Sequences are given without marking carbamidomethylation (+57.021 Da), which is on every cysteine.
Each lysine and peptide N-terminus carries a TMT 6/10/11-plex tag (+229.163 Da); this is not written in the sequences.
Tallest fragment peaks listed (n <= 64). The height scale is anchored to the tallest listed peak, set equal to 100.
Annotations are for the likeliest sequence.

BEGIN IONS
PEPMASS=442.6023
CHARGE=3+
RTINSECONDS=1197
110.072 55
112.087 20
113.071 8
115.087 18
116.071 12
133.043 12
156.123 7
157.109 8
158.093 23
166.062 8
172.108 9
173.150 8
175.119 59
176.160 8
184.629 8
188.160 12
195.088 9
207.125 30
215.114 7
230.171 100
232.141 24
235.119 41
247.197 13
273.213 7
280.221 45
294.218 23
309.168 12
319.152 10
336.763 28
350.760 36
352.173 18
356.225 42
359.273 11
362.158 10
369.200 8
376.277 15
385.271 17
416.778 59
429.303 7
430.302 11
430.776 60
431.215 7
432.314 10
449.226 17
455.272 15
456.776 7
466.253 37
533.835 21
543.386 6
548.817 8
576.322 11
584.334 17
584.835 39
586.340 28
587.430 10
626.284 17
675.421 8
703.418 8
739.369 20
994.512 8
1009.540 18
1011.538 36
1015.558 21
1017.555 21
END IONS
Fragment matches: y1 +R at 175.119, y2 +G at 232.141, y3 +H at 369.200, y4 +P at 466.253, y5 +C at 626.284, y6 +L at 739.369, b1 +K at 587.430, b1++ at 294.218, b2++ +L at 350.760, b3++ +C at 430.776, y1-H2O at 157.109, y1-NH3 at 158.093, y2-NH3 at 215.114, y3-NH3 at 352.173, y4-NH3 at 449.226, immonium H at 110.072, immonium R-NH3 at 112.087, immonium C(cam) at 133.043, intact tag at 230.171
Ranking:
#1 KLCPHGR (prob. 99%)
Mods: only the fixed ones | Mass error: +3.6 ppm | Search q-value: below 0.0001 | Source protein: Fibrillin-1 (Fbn1, Q61554) | Residues: 2390-2396 | Stretches of unproven order: none

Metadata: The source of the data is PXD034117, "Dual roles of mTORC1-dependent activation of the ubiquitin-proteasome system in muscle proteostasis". Species of origin: Mus musculus. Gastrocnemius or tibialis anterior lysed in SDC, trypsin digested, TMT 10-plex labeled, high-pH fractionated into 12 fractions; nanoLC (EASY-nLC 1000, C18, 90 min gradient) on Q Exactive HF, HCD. Conditions of this sample: material: skeletal muscle. Cleaved with trypsin. Mass spectrometer used: Q Exactive HF.